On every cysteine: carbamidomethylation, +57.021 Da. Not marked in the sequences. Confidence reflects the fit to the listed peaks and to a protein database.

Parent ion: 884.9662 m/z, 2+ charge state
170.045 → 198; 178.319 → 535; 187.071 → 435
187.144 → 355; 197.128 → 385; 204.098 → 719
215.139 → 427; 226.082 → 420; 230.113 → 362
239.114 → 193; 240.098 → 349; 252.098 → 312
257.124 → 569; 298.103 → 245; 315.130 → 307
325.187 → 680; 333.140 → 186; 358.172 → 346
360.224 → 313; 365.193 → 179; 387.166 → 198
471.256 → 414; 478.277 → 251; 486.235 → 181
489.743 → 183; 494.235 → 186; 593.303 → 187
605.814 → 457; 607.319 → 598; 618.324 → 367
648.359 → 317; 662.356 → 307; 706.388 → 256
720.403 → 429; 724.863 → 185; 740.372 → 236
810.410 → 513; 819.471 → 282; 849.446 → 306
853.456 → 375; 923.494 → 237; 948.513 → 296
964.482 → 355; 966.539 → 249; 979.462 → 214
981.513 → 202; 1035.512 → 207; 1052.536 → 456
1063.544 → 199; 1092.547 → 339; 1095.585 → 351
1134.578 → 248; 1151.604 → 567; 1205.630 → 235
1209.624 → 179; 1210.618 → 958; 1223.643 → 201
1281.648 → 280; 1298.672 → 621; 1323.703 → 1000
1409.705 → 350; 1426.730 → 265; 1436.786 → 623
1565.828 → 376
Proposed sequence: LTQQFVELHNLLENA
Match probability: 99%
Modified residues: none
Chemical formula: C79H125N21O25
Monoisotopic mass: 1767.9155 Da
Precursor mass error: +1.3 ppm
Intensity explained: 60%
Cleavages seen: 11 of 14
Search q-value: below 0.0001
Observed mass: 1767.918 Da
Residues the ladder does not order: L1-T2, H9-N10, N14-A15
Peak assignments:
* 204.098 = y2
* 333.140 = y3
* 810.410 = y7
* 923.494 = y8
* 1052.536 = y9
* 1151.604 = y10
* 1298.672 = y11
* 1426.730 = y12
* 215.139 = b2
* 471.256 = b4
* 618.324 = b5
* 1210.618 = b10
* 605.814 = b10++
* 1323.703 = b11
* 662.356 = b11++
* 1436.786 = b12
* 1565.828 = b13
* 187.071 = y2-NH3
* 315.130 = y3-H2O
* 1035.512 = y9-NH3
* 1134.578 = y10-NH3
* 1281.648 = y11-NH3
* 1409.705 = y12-NH3
* 197.128 = b2-H2O
* 325.187 = b3-H2O
* 187.144 = a2
* 230.113 = int TQ
* 257.124 = int QQ
* 358.172 = int TQQ
* 365.193 = int LHN
* 478.277 = int LHNL
* 494.235 = int ELHN

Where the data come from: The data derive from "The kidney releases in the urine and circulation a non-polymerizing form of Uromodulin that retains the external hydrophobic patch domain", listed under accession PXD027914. Sample details: organism: Homo sapiens; method: Orbitrap Fusion Lumos, trypsin digest, EThcD. Protease: trypsin. Tandem mass spectra were obtained by HCD.